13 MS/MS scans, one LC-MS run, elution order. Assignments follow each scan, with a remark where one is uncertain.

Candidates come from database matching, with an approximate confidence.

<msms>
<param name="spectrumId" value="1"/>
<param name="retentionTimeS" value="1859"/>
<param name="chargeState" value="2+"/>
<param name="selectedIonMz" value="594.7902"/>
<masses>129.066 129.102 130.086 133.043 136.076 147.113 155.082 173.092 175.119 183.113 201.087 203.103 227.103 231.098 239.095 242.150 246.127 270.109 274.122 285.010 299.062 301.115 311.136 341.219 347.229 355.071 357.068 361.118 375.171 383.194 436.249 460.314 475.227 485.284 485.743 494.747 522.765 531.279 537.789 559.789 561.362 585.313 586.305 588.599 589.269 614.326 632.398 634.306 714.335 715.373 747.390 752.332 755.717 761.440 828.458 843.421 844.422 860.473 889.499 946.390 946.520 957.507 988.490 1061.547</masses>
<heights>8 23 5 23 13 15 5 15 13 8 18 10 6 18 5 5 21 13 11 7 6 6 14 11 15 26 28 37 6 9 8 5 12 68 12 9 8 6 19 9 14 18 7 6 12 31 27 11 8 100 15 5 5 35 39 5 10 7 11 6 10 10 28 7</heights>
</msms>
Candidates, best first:
1. AEC[+57.0215]LTEPVNR | 99%
Fragment ions:
133.043: imm(C(cam))
173.092: a2
175.119: y1
201.087: b2
361.118: b3
375.171: int C[+57.0215]LT
485.284: y4
485.743: y8-H2O²⁺
494.747: y8²⁺
614.326: y5
715.373: y6
828.458: y7
988.490: y8

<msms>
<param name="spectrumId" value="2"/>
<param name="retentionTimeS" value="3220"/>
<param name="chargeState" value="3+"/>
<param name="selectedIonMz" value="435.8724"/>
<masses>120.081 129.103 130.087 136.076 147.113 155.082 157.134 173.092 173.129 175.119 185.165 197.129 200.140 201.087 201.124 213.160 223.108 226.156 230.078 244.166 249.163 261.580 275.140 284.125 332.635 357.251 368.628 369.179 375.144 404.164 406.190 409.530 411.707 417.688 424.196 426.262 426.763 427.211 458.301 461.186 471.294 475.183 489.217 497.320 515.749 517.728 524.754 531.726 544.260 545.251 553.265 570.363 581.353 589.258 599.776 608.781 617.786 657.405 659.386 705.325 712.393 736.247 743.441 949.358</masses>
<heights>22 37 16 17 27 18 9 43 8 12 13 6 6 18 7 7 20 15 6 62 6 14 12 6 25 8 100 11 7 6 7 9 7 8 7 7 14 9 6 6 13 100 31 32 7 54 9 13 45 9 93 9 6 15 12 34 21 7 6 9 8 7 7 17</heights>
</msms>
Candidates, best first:
1. AEGPEVDVNLPK plus a calcium ion in place of two protons (+37.947 Da), site not determined | 90%
Fragment ions:
129.103: y1-H2O
130.087: y1-NH3
147.113: y1
173.092: a2
201.087: b2
226.156: y2-H2O
244.166: y2
284.125: int EGP
357.251: y3
369.179: y10³⁺
411.707: y7²⁺
471.294: y4
515.749: y9-H2O²⁺
524.754: y9²⁺
544.260: y10-H2O²⁺
553.265: y10²⁺
570.363: y5
608.781: y11-H2O²⁺
617.786: y11²⁺
705.325: y6-H2O
736.247: b7
949.358: b9

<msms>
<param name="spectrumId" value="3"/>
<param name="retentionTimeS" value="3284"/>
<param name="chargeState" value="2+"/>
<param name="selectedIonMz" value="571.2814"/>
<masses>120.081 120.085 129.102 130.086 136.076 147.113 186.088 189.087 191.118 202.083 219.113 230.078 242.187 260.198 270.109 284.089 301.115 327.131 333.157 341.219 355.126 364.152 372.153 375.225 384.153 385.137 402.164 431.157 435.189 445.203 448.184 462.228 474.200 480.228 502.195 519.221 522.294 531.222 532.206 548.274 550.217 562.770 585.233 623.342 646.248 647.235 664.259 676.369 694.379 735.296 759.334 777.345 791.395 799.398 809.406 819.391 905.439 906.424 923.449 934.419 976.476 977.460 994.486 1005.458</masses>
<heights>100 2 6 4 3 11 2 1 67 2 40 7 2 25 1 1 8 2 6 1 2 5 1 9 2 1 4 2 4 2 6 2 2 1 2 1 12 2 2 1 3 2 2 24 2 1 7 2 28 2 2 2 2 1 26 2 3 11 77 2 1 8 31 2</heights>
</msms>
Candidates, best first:
1. FANDATFDIK | 99%
Fragment ions:
120.081: imm(F)
129.102: y1-H2O
130.086: y1-NH3
147.113: y1
186.088: int AN
191.118: a2
202.083: int ND-CO
219.113: b2
230.078: int ND
242.187: y2-H2O
260.198: y2
301.115: int AND
333.157: b3
364.152: int TFD
372.153: int ANDA
375.225: y3
402.164: int NDAT
431.157: b4-NH3
435.189: int DATF
448.184: b4
462.228: y8²⁺
502.195: b5-NH3
519.221: b5
522.294: y4
562.770: precursor-NH3²⁺
623.342: y5
676.369: y6-H2O
694.379: y6
791.395: y7-H2O
809.406: y7
905.439: y8-H2O
906.424: y8-NH3
923.449: y8
976.476: y9-H2O
977.460: y9-NH3
994.486: y9

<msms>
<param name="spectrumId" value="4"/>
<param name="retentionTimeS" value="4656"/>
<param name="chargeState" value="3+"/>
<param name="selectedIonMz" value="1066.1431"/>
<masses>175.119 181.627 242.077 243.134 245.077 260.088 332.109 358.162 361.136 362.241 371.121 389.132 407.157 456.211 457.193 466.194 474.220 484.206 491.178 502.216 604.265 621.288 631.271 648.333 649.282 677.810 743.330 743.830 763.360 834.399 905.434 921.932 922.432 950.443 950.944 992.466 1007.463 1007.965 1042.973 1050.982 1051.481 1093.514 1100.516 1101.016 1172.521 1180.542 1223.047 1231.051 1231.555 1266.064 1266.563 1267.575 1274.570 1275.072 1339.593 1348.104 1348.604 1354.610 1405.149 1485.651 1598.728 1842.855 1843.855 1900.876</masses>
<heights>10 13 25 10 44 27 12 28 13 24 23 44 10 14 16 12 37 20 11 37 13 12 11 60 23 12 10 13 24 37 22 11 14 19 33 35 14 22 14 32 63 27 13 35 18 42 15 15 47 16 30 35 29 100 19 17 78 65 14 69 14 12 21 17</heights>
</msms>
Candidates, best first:
1. GSDELFSTC[+57.0215]VSNGPFIMSSSTSAAN[+0.9840]GNDSKK | 99%
Fragment ions:
181.627: y3²⁺
242.077: b3-H2O
243.134: int EL
245.077: int DE
260.088: b3
332.109: int SDE
358.162: int DEL
361.136: a4
362.241: y3
371.121: b4-H2O
389.132: b4
474.220: a5
484.206: b5-H2O
502.216: b5
621.288: a6
631.271: b6-H2O
648.333: y6
649.282: b6
677.810: y14²⁺
743.330: y15²⁺
743.830: y15²⁺ M+1
763.360: y7
834.399: y8
905.434: y9
921.932: y18²⁺
922.432: y18²⁺ M+1
950.443: y19²⁺
950.944: y19²⁺ M+1
992.466: y10
1007.463: y20²⁺
1007.965: y20²⁺ M+1
1050.982: y21²⁺
1051.481: y21²⁺ M+1
1093.514: y11
1100.516: y22²⁺
1180.542: y12
1231.051: y24²⁺
1266.064: y25-NH3²⁺
1266.563: y25-NH3²⁺ M+1
1267.575: y13
1274.570: y25²⁺
1339.593: y26-NH3²⁺
1348.104: y26²⁺
1354.610: y14
1485.651: y15
1598.728: y16
1842.855: y18
1843.855: y18 M+1

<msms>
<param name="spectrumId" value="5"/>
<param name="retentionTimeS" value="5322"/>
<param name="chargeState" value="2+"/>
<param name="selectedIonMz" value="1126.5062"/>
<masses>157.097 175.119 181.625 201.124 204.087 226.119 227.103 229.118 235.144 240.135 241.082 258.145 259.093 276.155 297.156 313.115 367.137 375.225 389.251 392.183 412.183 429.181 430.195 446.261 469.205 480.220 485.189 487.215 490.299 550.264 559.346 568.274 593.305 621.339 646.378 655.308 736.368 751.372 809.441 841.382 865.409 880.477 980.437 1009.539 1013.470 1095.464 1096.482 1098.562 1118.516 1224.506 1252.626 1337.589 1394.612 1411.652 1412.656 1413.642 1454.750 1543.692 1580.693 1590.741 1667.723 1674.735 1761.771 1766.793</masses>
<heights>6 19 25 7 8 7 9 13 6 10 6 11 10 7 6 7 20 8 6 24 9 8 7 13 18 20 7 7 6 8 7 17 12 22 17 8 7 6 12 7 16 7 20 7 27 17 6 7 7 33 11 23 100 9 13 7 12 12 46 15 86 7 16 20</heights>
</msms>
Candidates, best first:
1. LDYVSMMC[+57.0215]N[+0.9840]EQAYSLAVEK | 60%
2. LDYVSMMC[+57.0215]NEQ[+0.9840]AYSLAVEK | 35%
Fragment ions for the leading candidate:
201.124: a2
229.118: b2
258.145: y2-H2O
276.155: y2
375.225: y3
392.183: b3
446.261: y4
559.346: y5
646.378: y6
809.441: y7
880.477: y8
1394.612: y12-H2O
1412.656: y12
1543.692: y13
1674.735: y14
1761.771: y15

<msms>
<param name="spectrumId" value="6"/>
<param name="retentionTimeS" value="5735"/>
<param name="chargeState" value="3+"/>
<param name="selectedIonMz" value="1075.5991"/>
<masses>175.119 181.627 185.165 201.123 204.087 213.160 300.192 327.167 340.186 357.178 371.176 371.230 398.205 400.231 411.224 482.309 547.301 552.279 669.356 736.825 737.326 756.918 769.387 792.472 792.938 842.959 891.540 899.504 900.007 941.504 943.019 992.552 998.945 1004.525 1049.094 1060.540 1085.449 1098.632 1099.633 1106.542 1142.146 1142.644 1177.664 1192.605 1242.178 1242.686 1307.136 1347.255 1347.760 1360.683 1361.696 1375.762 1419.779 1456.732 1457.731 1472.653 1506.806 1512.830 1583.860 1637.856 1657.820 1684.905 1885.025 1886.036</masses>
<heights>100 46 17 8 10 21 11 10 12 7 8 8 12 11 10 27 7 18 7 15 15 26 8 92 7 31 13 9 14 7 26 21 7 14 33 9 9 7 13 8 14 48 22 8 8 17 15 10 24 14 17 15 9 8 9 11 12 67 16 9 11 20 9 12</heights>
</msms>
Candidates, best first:
1. VLSSSGPLEASVLVSITAPTTNAHVPGGVPPIR selected as M+1 | 99%
Fragment ions:
175.119: y1
185.165: a2
201.123: int LS
213.160: b2
300.192: b3
340.186: int PLE
371.230: int ASVL
411.224: int PLEA
482.309: y4
756.918: y15²⁺
792.472: y8
842.959: y17²⁺
891.540: y9
899.504: y18²⁺
900.007: y18²⁺ M+1
943.019: y19²⁺
992.552: y20²⁺
1049.094: y21²⁺
1098.632: y22²⁺
1099.633: y11
1142.146: y23²⁺
1142.644: y23²⁺ M+1
1177.664: y24²⁺
1242.178: y25²⁺
1242.686: y25²⁺ M+1
1347.255: y27²⁺
1347.760: y27²⁺ M+1
1375.762: y28²⁺
1512.830: y15
1583.860: y16
1684.905: y17
1885.025: y19
1886.036: y19 M+1

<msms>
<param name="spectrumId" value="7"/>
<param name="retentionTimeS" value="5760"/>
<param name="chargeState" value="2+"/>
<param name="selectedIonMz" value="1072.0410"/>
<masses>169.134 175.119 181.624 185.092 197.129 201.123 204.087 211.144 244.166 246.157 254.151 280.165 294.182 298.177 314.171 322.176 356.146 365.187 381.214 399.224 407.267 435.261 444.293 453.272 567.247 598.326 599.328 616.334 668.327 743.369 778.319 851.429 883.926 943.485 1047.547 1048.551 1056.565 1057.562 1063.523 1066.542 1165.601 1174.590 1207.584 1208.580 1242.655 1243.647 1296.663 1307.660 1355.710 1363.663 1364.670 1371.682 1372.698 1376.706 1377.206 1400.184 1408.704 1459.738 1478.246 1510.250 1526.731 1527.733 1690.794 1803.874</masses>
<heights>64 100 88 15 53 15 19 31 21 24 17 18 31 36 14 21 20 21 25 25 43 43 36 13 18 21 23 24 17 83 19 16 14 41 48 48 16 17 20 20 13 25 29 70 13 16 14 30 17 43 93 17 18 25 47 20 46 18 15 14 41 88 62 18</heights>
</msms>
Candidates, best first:
1. EPLLYYGVC[+57.0215]PVYEDGLVR selected as M+1 | 90%
Fragment ions:
175.119: y1
322.176: b3-H2O
435.261: b4-H2O
444.293: y4
453.272: b4
598.326: b5-H2O
599.328: b5-H2O M+1
616.334: b5
851.429: y7
1047.547: y9
1048.551: y9 M+1
1207.584: y10
1208.580: y10 M+1
1363.663: y12
1364.670: y12 M+1
1526.731: y13
1527.733: y13 M+1

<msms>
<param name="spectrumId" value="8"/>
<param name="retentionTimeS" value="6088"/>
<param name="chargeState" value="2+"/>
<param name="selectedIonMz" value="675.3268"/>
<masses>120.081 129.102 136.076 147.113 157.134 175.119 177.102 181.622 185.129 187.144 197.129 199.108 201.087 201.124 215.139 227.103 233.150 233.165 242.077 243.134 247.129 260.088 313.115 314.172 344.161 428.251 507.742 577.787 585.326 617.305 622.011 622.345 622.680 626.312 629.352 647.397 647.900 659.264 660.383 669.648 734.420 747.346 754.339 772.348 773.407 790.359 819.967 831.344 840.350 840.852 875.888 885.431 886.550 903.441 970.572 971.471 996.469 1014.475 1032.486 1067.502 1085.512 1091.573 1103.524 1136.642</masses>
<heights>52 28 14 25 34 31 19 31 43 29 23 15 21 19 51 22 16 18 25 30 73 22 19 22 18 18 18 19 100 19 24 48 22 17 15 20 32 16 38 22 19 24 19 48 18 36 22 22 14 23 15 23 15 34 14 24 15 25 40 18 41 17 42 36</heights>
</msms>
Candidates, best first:
1. DGSASGTTLLEALD | 90%
Fragment ions:
242.077: b3-H2O
247.129: y2
260.088: b3
313.115: b4-H2O
314.172: int LEA
659.264: b8-H2O
772.348: b9-H2O
790.359: b9
885.431: b10-H2O
903.441: b10
1014.475: b11-H2O
1032.486: b11
1085.512: b12-H2O
1103.524: b12

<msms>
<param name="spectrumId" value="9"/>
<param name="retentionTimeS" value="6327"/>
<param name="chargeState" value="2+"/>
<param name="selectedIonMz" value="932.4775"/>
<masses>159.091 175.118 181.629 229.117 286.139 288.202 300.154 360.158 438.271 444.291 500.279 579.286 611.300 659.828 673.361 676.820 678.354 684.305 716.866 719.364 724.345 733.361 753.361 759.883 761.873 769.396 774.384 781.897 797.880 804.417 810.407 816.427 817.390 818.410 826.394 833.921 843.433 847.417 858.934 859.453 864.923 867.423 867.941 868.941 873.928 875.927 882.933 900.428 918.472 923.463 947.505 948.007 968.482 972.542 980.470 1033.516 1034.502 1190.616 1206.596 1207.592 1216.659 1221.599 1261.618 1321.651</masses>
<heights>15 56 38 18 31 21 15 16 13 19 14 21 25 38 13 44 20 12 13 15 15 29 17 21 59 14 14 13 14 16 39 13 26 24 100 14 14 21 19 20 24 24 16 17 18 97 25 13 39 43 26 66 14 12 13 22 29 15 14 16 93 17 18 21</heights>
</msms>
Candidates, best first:
1. EADIIMSFIGQSAPDIR selected as M+1 | 30%
Fragment ions:
175.118: y1
288.202: y2
500.279: y4
826.394: y8-NH3
843.433: y8
858.934: y16-NH3²⁺
1190.616: y11
1321.651: y12

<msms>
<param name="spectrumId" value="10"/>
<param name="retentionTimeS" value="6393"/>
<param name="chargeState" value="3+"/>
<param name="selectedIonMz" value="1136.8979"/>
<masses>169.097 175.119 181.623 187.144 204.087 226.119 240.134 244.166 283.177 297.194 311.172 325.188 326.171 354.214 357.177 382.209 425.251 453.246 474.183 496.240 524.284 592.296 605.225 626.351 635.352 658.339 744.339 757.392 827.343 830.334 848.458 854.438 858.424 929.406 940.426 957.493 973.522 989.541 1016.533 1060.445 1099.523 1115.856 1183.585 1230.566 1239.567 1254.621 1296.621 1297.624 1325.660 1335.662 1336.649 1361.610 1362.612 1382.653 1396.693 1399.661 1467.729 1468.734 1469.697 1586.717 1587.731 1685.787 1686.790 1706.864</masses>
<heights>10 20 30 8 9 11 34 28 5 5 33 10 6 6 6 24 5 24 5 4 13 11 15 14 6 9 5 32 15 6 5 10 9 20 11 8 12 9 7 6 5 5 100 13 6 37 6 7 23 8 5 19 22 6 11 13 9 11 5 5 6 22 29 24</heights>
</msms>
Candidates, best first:
1. IQDVGLMPMGGMMP[+15.9949]GAVPAAAAAAPEVAEGEDIPK selected as M+1 | 80%
2. IQDVGLMPMGGMMPGAVP[+15.9949]AAAAAAPEVAEGEDIPK selected as M+1 | 10%
Fragment ions for the leading candidate:
169.097: int PA
240.134: int PAA
244.166: y2
311.172: int PAAA
325.188: int GAVP
326.171: int PEV
357.177: b3
382.209: int PAAAA
453.246: int PAAAAA
474.183: int PMGGM
496.240: b5-NH3
592.296: y11²⁺
605.225: int PMGGMM
626.351: b6
658.339: y6
757.392: b7
854.438: b8
858.424: y8
957.493: y9
1099.523: b11
1183.585: y11
1230.566: b12
1254.621: y12
1325.660: y13
1361.610: b13
1362.612: b13 M+1
1382.653: y29-H2O²⁺
1396.693: y14
1467.729: y15
1468.734: y15 M+1
1706.864: y18

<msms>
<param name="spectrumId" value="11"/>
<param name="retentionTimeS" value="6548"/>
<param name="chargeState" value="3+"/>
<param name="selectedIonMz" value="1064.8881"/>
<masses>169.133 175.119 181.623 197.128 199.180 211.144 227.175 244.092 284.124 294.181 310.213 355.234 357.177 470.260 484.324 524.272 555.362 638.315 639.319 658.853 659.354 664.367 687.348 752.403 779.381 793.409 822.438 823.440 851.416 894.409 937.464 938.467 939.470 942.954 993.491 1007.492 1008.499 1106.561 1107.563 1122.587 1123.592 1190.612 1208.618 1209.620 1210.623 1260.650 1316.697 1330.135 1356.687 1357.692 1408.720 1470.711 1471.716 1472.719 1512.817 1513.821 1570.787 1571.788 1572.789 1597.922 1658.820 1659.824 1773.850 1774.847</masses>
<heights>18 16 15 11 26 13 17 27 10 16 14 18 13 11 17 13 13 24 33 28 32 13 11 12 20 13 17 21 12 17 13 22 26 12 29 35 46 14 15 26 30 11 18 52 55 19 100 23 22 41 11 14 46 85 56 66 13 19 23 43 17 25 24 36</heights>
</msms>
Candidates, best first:
1. AAPDPVLEAEPVAFGSQPVPLVLDNGSFQAR selected as M+1 | 90%
Fragment ions:
175.119: y1
284.124: int APD
294.181: int PVP
310.213: int PVL
658.853: y12²⁺
659.354: y12²⁺ M+1
664.367: b7
779.381: y7
793.409: b8
894.409: y8
993.491: b10
1007.492: y9
1008.499: y9 M+1
1106.561: y10
1107.563: y10 M+1
1260.650: b13
1316.697: y12
1512.817: y14
1513.821: y14 M+1

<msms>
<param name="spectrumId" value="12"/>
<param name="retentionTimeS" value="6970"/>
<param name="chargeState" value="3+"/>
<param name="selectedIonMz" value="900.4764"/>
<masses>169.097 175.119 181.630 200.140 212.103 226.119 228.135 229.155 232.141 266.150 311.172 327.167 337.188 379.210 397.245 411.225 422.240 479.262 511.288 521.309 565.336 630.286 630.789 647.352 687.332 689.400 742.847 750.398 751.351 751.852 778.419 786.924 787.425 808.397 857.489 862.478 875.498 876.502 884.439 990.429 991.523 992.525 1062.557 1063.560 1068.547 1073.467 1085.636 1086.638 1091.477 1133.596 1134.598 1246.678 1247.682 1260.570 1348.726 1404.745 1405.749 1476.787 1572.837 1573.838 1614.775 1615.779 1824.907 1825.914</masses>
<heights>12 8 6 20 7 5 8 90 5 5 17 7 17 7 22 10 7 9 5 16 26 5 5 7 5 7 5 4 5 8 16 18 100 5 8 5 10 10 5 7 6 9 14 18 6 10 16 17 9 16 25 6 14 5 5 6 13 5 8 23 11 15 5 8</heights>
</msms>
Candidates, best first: no peptide assigned

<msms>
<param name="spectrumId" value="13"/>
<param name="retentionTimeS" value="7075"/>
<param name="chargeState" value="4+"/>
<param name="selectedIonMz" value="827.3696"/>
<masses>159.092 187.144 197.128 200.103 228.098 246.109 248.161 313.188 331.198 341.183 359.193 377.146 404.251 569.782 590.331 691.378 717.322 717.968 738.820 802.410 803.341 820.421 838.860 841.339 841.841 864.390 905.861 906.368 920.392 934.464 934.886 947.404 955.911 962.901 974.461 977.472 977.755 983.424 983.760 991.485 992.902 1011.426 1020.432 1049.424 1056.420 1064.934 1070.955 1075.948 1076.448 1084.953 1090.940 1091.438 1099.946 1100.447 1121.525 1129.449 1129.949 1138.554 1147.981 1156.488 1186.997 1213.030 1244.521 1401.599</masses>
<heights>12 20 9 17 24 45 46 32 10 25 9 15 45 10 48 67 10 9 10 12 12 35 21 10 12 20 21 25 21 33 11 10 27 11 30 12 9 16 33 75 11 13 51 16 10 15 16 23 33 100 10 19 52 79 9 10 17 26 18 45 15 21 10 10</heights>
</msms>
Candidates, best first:
1. SGTIFDNFLITNDEAYAEEFGNETWGVTK plus a calcium ion in place of two protons (+37.947 Da), site not determined | 90%
Fragment ions:
159.092: imm(W)
228.098: b3-H2O
246.109: b3
248.161: y2
331.198: a4
341.183: b4-H2O
359.193: b4
377.146: int FDN
404.251: y4
569.782: y10²⁺
590.331: y5
691.378: y6
717.322: b7-H2O
802.410: y7-H2O
820.421: y7
864.390: b8-H2O
934.464: y8
934.886: y16²⁺
974.461: y9-NH3
977.472: b9-H2O
991.485: y9
1049.424: y18²⁺
1090.940: y19-H2O²⁺
1091.438: y19-NH3²⁺
1099.946: y19²⁺
1100.447: y19²⁺ M+1
1121.525: y10-NH3
1138.554: y10
1147.981: y20-NH3²⁺
1156.488: y20²⁺
1213.030: y21²⁺

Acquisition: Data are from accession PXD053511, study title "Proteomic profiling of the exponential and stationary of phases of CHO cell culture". Sampled organism(s): Cricetulus griseus. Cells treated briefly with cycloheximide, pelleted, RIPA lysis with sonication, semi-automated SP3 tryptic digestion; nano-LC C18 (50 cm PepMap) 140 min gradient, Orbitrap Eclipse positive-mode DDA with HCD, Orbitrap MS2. Sample conditions: strain: CHO-K1GS (non-antibody producing); material: cell pellet; medium: CD FortiCHO with 4 mM L-glutamine; treatment: cycloheximide before harvest; dose: 100 µg/ml for 5 min; time: 96 h (exponential phase). The proteins had been digested by trypsin. Spectra were acquired by HCD fragmentation; the instrument was Orbitrap Eclipse.